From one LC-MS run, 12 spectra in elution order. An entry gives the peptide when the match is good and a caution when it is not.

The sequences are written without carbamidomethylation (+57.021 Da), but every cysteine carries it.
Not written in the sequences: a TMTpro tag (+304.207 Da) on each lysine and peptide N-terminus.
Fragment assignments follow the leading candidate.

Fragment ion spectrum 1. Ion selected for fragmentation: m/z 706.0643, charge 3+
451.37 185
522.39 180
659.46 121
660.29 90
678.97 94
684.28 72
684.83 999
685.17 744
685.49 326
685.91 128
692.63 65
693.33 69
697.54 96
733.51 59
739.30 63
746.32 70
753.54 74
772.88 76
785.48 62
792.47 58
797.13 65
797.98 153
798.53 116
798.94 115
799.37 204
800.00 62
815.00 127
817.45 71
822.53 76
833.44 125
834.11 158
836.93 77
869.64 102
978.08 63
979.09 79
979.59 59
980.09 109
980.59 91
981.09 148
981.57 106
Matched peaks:
- 451.37: y1 +K
- 522.39: y2 +A
- 659.46: y3 +H
- 822.53: y4 +Y
- 785.48: y11(2+)
- 797.98: b12(2+)
- 833.44: b13(2+) +A
- 733.51: a5
Assignment: GQGTLSVVTM[Oxidation]YHAK - 90%
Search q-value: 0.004
Neutral mass: 2115.171 Da

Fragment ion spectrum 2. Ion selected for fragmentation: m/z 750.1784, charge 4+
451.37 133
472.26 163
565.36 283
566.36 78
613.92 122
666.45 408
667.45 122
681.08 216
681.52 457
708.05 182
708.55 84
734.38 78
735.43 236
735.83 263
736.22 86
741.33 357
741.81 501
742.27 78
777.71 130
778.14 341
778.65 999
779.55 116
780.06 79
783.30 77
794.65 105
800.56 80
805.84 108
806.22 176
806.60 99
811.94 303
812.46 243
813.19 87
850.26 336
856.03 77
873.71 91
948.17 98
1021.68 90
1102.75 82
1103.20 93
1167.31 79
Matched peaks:
- 451.37: y1 +K
- 565.36: y2 +N
- 666.45: y3 +T
- 794.65: y4 +Q
- 708.05: b7(2+)
- 813.19: b9(2+) +PL
- 613.92: b11(3+) +TL
- 681.52: b13(3+) +SD
- 1102.75: b14(2+) +Y
- 778.14: b15(3+) +Q
- 811.94: b16(3+) +T
- 850.26: b17(3+) +N
- 566.36: y2 M+1
- 667.45: y3 M+1
Assignment: SLPHENKPLTLSDYQTNK - 90%
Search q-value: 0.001
Neutral mass: 2996.684 Da

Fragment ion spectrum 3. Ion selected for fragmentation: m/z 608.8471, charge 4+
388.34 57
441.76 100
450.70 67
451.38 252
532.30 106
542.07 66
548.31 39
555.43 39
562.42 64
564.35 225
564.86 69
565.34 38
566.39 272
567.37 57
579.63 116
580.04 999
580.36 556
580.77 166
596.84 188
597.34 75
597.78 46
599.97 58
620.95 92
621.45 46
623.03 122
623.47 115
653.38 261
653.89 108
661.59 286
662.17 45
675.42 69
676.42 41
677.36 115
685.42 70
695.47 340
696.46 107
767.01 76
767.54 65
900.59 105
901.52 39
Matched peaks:
- 451.38: y1 +K
- 566.39: y2 +D
- 695.47: y3 +E
- 564.35: y4(2+) +K
- 620.95: y5(2+) +L
- 685.42: y6(2+) +E
- 767.01: y7(2+) +Y
- 900.59: b5
- 532.30: b6(2+) +Y
- 596.84: b7(2+) +E
- 653.38: b8(2+) +L
- 548.31: y2-18
- 567.37: y2 M+1
- 696.46: y3 M+1
- 901.52: b5 M+1
Assignment: M[Oxidation]YATIYELKEDK - 99%
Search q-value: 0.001
Neutral mass: 2431.359 Da

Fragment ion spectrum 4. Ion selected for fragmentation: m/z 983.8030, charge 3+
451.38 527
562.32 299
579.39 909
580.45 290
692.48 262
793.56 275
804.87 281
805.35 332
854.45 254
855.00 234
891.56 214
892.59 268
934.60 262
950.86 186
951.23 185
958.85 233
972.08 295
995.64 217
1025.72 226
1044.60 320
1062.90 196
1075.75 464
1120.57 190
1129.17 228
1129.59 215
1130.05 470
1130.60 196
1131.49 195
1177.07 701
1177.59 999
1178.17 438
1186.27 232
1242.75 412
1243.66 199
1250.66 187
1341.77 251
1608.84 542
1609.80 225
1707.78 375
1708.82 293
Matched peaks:
- 451.38: y1 +K
- 579.39: y2 +Q
- 692.48: y3 +L
- 793.56: y4 +T
- 995.64: y6 +SD
- 1242.75: y8 +CS
- 1341.77: y9 +V
- 1044.60: b6
- 1608.84: b11
- 805.35: b11(2+)
- 1707.78: b12 +V
- 854.45: b12(2+)
- 934.60: b13(2+) +C
- 1129.59: b17(2+)
- 1186.27: b18(2+) +L
- 562.32: y2-17
- 891.56: y5-17
- 1120.57: b17-18(2+)
- 1177.07: b18-18(2+)
- 580.45: y2 M+1
- 1243.66: y8 M+1
- 1609.80: b11 M+1
- 1708.82: b12 M+1
Assignment: GFQCCSSFCGIVCSSDTLQK - 90%
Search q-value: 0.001
Neutral mass: 2948.387 Da

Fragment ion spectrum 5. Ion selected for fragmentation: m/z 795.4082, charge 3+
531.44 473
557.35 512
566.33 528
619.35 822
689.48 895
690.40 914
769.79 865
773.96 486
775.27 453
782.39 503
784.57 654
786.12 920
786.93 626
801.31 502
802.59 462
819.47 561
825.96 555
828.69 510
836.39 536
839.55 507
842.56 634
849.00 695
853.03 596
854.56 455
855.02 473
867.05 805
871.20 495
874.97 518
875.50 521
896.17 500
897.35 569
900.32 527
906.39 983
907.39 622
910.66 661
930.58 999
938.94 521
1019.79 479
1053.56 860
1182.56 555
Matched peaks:
- 619.35: y4
- 690.40: y5 +A
- 819.47: y6 +E
- 906.39: y7 +S
- 1053.56: y8 +F
- 1182.56: y9 +E
- 531.44: b2 +II
- 689.48: b4 +GT
- 802.59: b5 +L
- 930.58: b6 +Q
- 907.39: y7 M+1
Assignment: IIGTLQNSAEFSEAFHCR - 99%
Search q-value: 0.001
Neutral mass: 2383.203 Da

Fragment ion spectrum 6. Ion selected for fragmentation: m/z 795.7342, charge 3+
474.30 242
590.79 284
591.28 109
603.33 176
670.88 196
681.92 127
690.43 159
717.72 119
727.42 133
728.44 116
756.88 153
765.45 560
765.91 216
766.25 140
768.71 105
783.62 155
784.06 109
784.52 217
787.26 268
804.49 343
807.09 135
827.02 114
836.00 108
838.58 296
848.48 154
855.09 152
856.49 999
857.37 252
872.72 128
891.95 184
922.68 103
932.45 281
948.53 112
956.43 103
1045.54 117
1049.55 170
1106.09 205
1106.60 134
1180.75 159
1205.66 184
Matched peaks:
- 474.30: y3 +WLR
- 603.33: y4 +E
- 690.43: y5 +S
- 804.49: y6 +N
- 932.45: y7 +Q
- 1045.54: y8 +L
- 1205.66: y9 +C
- 765.45: y12(2+) +PNL
- 856.49: b5
- 1180.75: b8 +PNL
- 590.79: b8(2+)
- 670.88: b9(2+) +C
- 727.42: b10(2+) +L
- 848.48: b12(2+) +QN
- 891.95: b13(2+) +S
- 956.43: b14(2+) +E
- 1106.09: b16(2+) +WL
- 1049.55: b7-18 or b15(2+)
- 857.37: b5 M+1
Assignment: EATSYPNLCLQNSEWLR - 99%
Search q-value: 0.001
Neutral mass: 2384.181 Da

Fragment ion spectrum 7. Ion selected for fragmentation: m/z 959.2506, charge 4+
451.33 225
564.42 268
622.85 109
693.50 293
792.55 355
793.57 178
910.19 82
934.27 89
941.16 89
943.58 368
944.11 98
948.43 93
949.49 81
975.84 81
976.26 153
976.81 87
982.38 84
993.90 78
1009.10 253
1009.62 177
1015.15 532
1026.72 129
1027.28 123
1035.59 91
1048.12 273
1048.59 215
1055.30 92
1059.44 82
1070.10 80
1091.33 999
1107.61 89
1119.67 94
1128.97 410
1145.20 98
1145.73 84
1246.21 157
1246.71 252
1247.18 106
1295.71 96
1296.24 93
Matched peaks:
- 451.33: y1 +K
- 564.42: y2 +L
- 693.50: y3 +E
- 792.55: y4 +V
- 1015.15: y14(2+)
- 1145.20: y16(2+) +PY
- 1246.21: y18(2+) +TT
- 1295.71: y19(2+) +V
- 910.19: y20(3+) +H
- 1107.61: b7
- 622.85: b8(2+) +H
- 1055.30: b15(2+)
- 948.43: b21(3+)
- 1048.12: b24(3+) +TVV
- 1091.33: b25(3+) +E
- 1128.97: b26(3+) +L
- 793.57: y4 M+1
Assignment: VPMM[Oxidation]SLQHVTTPYFRDEELSCTVVELK - 50%; or VPM[Oxidation]MSLQHVTTPYFRDEELSCTVVELK - 40%
Neutral mass: 3832.973 Da

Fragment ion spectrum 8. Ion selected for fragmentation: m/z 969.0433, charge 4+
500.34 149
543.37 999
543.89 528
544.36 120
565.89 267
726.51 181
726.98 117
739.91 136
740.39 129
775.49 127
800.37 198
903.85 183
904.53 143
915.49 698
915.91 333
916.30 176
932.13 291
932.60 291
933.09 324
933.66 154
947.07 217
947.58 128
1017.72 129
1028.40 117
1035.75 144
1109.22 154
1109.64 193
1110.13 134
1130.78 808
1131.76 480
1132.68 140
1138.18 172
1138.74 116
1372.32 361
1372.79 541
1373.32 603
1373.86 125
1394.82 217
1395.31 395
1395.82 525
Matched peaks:
- 775.49: y4
- 543.37: y7(2+) +PGR
- 726.51: y11(2+)
- 903.85: y15(2+)
- 932.13: y16(2+) +G
- 1109.22: y20(2+)
- 739.91: y20(3+)
- 1372.32: y26(2+)
- 915.49: y26(3+)
- 904.53: b7
- 1017.72: b8 +L
- 1130.78: b9 +I
- 1395.82: b12-18
- 1394.82: y10 or b28(2+)
- 1131.76: b9 M+1
Assignment: LTAGLGSLIPEGDAGPDAAGPDAAGPLVPGRPQVK - 90%
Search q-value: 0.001
Neutral mass: 3872.144 Da

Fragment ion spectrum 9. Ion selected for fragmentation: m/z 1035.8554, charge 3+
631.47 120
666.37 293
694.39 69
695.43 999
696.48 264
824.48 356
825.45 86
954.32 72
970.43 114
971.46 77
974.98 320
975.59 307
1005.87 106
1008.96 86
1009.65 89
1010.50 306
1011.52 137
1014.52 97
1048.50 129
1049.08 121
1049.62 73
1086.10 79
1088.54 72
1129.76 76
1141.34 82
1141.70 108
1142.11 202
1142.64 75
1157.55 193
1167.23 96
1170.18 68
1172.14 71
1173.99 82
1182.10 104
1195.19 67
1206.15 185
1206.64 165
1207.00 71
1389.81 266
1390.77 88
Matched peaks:
- 695.43: y3 +PM[Oxidation]K
- 824.48: y4 +E
- 1010.50: y5 +W
- 1157.55: y6 +F
- 1172.14: y18(2+)
- 666.37: b3 +NSC
- 1048.50: b7
- 1389.81: b10 +DLL
- 974.98: b16(2+)
- 1141.70: b18(2+) +FW
- 1206.15: b19(2+) +E
- 696.48: y3 M+1
- 825.45: y4 M+1
- 1011.52: y5 M+1
- 1390.77: b10 M+1
Assignment: NSCPPTSDLLGSSSQLFWEPM[Oxidation]K - 90%
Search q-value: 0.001
Neutral mass: 3104.544 Da

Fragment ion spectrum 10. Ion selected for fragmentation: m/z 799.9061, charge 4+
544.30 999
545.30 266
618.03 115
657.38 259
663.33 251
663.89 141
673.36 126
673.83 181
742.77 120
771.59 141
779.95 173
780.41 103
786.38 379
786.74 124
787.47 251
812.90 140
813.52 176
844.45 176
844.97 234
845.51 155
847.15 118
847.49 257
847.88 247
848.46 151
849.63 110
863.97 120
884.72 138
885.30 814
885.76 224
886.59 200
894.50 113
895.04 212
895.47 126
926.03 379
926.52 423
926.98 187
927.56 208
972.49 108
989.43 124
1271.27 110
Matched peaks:
- 544.30: y5
- 657.38: y6 +L
- 786.38: y7 +E
- 885.30: y8 +V
- 972.49: y9 +S
- 673.83: y12(2+) +PEF
- 844.97: b12(2+)
- 926.52: b13(2+) +Y
- 545.30: y5 M+1
Assignment: EIM[Oxidation]ASEVFVSFQYPEFSVELPNTGR - 90%
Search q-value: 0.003
Neutral mass: 3195.595 Da

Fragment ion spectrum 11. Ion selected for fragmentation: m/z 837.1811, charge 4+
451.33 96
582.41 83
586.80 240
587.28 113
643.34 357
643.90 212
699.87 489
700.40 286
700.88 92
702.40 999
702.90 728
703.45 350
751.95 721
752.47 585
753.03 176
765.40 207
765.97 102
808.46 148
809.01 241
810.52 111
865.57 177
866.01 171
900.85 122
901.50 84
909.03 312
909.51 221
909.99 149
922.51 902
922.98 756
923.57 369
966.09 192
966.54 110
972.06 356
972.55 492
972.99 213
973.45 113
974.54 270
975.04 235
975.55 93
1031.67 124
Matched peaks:
- 451.33: y1 +K
- 702.40: y8(2+)
- 751.95: y9(2+) +V
- 909.03: y12(2+) +SNL
- 974.54: y13(2+) +M
- 765.40: b11(2+)
- 809.01: b12(2+) +S
- 922.51: b14(2+) +NL
- 972.06: b15(2+) +V
- 865.57: y11(2+) or y4-18
Assignment: TSDSQYDALIMSNLVPMYEEFRK - 90%
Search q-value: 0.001
Neutral mass: 3344.695 Da

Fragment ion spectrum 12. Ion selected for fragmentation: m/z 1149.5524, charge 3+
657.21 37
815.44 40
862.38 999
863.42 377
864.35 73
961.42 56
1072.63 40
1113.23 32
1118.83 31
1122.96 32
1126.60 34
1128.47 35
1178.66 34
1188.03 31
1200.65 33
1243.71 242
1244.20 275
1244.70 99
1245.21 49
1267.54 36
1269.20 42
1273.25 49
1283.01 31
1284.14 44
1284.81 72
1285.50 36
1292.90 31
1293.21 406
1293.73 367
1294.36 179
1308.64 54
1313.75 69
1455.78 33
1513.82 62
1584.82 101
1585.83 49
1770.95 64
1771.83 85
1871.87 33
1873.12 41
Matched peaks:
- 862.38: y7
- 961.42: y8 +V
- 1313.75: b9
- 1513.82: b11 +EA
- 1584.82: b12 +A
- 1770.95: b13 +W
- 1871.87: b14 +T
- 1243.71: b20(2+)
- 1293.21: b21(2+) +V
- 1284.14: b21-18(2+)
- 863.42: y7 M+1
- 1585.83: b12 M+1
- 1771.83: b13 M+1
Assignment: GFYDLDALNEAAWTSAQSQLVPCNVCGR - 90%
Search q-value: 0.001
Neutral mass: 3445.635 Da

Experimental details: Sample source (organism): Macaca mulatta. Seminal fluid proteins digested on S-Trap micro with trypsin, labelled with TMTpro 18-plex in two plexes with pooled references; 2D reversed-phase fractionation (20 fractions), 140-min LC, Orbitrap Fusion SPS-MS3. Protease: trypsin. Tandem mass spectra were obtained on Orbitrap Fusion. The fragment scans are low resolution (about ±0.5 m/z).